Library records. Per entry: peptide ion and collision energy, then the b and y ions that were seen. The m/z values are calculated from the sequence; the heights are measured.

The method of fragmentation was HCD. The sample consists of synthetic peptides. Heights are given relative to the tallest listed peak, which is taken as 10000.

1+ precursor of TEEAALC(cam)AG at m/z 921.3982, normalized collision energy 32
[502.214, 10000] b5
[360.140, 7700] b3
[431.177, 7700] b4
[307.107, 7100] y3
[231.098, 6201] b2
[615.298, 2700] b6
[420.191, 1700] y4
[775.329, 700] b7

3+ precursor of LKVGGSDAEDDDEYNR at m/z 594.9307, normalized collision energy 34
[452.225, 10000] y3
[581.268, 8101] y4
[696.295, 7798] y5
[926.349, 7798] y7
[811.322, 5898] y6
[657.357, 4099] b7
[289.162, 3601] y2
[728.394, 3301] b8
[242.186, 2600] b2
[175.119, 2400] y1
[1055.391, 1600] y8
[341.255, 1500] b3
[857.436, 1200] b9
[972.463, 800] b10
[329.182, 700] b7++
[542.330, 500] b6
[1202.517, 500] b12
[1126.428, 400] y9
[398.276, 300] b4
[1087.490, 300] b11
[364.701, 200] b8++
[455.298, 200] b5
[486.735, 200] b10++
[835.350, 200] y15++
[1331.560, 200] b13
[1442.530, 200] y13
[226.616, 100] y3++
[1241.455, 100] y10

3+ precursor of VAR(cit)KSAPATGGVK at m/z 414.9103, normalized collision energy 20
[315.184, 10000] y7++
[572.328, 7598] y12++
[536.809, 5298] y11++
[629.362, 4600] y7
[461.272, 3501] y5
[532.309, 2400] y6
[614.362, 2300] b6
[458.267, 2200] y10++
[171.113, 2100] b2
[360.224, 1500] y4
[147.113, 800] y1
[231.140, 800] y5++
[307.685, 800] b6++
[787.431, 700] y9
[915.526, 500] y10
[328.198, 400] b3
[356.211, 400] b7++
[391.730, 400] b8++
[303.203, 200] y3
[350.703, 200] y8++
[442.253, 200] b9++
[499.275, 200] b11++
[700.399, 200] y8
[782.452, 200] b8